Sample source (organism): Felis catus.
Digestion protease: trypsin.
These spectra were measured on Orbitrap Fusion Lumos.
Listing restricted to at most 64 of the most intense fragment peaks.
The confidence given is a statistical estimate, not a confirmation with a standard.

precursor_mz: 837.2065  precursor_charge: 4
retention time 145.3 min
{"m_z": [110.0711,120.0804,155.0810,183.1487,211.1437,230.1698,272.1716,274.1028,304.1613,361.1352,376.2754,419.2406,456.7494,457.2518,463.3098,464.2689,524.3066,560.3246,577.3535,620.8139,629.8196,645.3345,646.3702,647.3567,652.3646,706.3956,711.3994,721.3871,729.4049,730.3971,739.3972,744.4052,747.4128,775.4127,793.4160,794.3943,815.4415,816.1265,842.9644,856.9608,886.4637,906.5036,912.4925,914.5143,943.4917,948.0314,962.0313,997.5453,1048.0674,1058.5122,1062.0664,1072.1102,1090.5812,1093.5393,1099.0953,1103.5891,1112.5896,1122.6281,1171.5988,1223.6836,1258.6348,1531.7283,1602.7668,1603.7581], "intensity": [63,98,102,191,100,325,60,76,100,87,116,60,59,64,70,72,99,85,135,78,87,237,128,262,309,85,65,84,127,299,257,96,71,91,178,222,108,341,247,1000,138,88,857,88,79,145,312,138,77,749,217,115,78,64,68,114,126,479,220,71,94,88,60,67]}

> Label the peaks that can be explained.
120.0804 imm F, 155.0810 internal GP, 183.1487 internal PL-CO, 211.1437 internal PL, 230.1698 tag ion, 272.1716 y2, 419.2406 y3, 456.7494 y8++, 457.2518 y8++ isotope, 464.2689 b2, 577.3535 b3, 645.3345 y5, 652.3646 b10++, 706.3956 b4, 721.3871 y27++++, 744.4052 b12++, 775.4127 b5-H2O, 815.4415 y7, 856.9608 b14++, 906.5036 b6, 912.4925 y8, 962.0313 b16++, 997.5453 b17++, 1062.0664 b18++, 1103.5891 b19-H2O++, 1112.5896 b19++, 1122.6281 y10, 1223.6836 y11

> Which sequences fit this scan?
  (tmt)-AYLESLGPSRPSPQPLAETPIPGLPEFPR	firm